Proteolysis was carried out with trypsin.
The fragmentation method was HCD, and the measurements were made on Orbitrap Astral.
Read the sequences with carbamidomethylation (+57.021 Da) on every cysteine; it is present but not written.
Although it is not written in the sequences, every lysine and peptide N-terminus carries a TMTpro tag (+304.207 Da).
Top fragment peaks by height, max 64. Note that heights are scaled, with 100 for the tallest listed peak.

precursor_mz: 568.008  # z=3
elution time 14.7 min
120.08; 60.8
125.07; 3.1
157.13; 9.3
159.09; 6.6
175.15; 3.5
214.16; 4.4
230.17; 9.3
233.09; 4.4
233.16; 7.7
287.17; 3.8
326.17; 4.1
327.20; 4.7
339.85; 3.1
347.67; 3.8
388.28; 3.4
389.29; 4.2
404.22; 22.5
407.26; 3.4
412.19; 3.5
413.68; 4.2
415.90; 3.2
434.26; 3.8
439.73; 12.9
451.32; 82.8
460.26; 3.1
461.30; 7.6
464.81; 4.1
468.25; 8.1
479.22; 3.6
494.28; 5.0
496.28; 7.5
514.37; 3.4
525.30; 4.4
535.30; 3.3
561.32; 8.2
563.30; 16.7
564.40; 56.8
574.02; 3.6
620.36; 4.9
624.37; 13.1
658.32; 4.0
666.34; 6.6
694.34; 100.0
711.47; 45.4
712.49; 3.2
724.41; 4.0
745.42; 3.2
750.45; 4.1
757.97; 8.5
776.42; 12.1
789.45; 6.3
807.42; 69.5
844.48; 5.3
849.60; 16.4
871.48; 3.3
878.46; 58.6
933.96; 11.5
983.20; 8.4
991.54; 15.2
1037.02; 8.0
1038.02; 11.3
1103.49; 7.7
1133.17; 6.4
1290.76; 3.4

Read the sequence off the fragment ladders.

The 3+ precursor ion, m/z 568.008, has neutral mass 1701.002 Da.

y-ion ladder, read starting at the C-terminus, from H2O plus a proton (19.018):
y1 451.32: +432.30 = K(+304.21)
y2 564.40: +113.08 = L/I
y3 711.47: +147.07 = F
What remains between the final y ion and the whole peptide (MH+)? 990.54 = a gap of unknown composition

b ions: N-terminus first, starting mass one proton (1.007):
b1 434.26: +433.25 = E with the terminal +304.21
b2 563.30: +129.04 = E
b3 694.34: +131.04 = M
b4 807.42: +113.08 = L/I
b5 878.46: +71.04 = A
b6 991.54: +113.08 = L/I
Step from the last b ion to MH+ less water: 692.46 = a gap of unknown composition

The peptide matched here is EEMLALFLK; its mass is calculated as 1701.003 Da. Caveat: nothing in these steps tells L from I.

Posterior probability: 99%
Ions assigned: b3+ 694.34; y1+ 451.32; b4+ 807.42; imm(F) 120.08; b5+ 878.46; y2+ 564.40; y3+ 711.47; b2+ 563.30; b6+ 991.54; a3+ 666.34; b1+ 434.26; a2+ 535.30